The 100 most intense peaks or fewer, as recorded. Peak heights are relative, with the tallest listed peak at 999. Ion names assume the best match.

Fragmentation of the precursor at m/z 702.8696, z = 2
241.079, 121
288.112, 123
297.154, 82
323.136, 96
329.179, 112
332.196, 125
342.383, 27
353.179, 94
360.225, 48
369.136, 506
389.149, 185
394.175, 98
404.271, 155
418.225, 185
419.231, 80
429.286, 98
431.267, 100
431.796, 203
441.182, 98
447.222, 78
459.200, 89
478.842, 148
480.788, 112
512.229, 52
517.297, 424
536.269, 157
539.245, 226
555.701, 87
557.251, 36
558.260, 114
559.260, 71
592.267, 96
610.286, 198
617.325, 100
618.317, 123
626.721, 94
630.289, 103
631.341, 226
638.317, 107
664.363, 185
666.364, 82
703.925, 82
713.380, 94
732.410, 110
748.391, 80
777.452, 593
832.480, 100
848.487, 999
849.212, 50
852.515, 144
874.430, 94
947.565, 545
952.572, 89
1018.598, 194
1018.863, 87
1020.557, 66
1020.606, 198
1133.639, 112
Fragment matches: y4 = 418.23 | y5 = 517.30 | y6 = 664.36 | y7 = 777.45 | y8 = 848.49 | y9 = 947.57 | y10 = 1018.60 | y11 = 1133.64 | b6 = 557.25 | y3-18 = 329.18 | b4-18 = 369.14 | b6-18 = 539.25 | b7-18 = 610.29 | int. ALF = 332.20 | int. LFV = 360.23 | int. VALF = 431.27 | int. FVAE = 447.22 | y4 M+1 = 419.23
Peptide: EAADAVALFVAEAK
Certainty: very high, 99%
Alternative assignments: nothing close
PTMs: none; Molecular formula: C63H101N15O21; Monoisotopic mass: 1403.7296 Da; Backbone bonds with an ion: 8 of 13; Observed mass: 1403.725 Da

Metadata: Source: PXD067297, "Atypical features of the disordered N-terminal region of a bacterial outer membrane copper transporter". Sample species: Caulobacter vibrioides NA1000. Sample conditions: strain: NA1000; medium: PYE. Protein cleavage by trypsin. What were the spectra measured on? timsTOF Pro.